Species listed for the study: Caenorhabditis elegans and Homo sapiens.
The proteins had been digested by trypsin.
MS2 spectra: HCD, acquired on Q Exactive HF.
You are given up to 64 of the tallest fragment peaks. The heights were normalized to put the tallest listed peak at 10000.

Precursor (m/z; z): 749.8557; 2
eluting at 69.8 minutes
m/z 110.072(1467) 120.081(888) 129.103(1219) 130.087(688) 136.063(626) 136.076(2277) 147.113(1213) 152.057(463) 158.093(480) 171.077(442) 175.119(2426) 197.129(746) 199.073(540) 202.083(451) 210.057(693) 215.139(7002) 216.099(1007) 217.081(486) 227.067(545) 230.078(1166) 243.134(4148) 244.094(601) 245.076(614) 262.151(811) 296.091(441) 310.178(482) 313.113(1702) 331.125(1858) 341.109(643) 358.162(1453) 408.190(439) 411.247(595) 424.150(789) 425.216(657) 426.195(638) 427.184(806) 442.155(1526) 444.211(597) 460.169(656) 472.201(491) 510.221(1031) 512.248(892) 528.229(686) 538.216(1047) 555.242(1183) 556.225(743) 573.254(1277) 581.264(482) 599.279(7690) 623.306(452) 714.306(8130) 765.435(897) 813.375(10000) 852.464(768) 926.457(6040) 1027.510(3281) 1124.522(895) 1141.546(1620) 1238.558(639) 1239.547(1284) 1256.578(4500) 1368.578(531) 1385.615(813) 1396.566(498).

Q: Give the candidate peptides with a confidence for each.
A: LEDNTLVDSSYSR
Conf.: 0.99
Not ruled out: -

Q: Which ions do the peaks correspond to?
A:
y1+ +R	175.119
y2+ +S	262.151
y3+ +Y	425.216
y4+ +S	512.248
y5+ +S	599.279
y6+ +D	714.306
y7+ +V	813.375
y8+ +L	926.457
y9+ +T	1027.510
y10+ +N	1141.546
y11+ +D	1256.578
y12+ +E	1385.615
b2+ +LE	243.134
b3+ +D	358.162
b4+ +N	472.201
b5+ +T	573.254
y1-NH3+	158.093
y3-NH3+	408.190
y5-H2O+	581.264
y10-NH3+	1124.522
y11-H2O+	1238.558
y11-NH3+	1239.547
y12-NH3+	1368.578
b5-H2O+	555.242
b5-NH3+	556.225
a2+	215.139
a4+	444.211
internal DN-CO	202.083
internal NT	216.099
internal ED-CO	217.081
internal ED-H2O	227.067
internal DN	230.078
internal ED	245.076
internal DNT-H2O	313.113
internal DNT	331.125
internal EDNT	460.169
Y immonium	136.076

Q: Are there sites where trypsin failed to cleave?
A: Missed sites: 0.

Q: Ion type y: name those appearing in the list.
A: y1, y2, y3, y4, y5, y6, y7, y8, y9, y10, y11 and y12.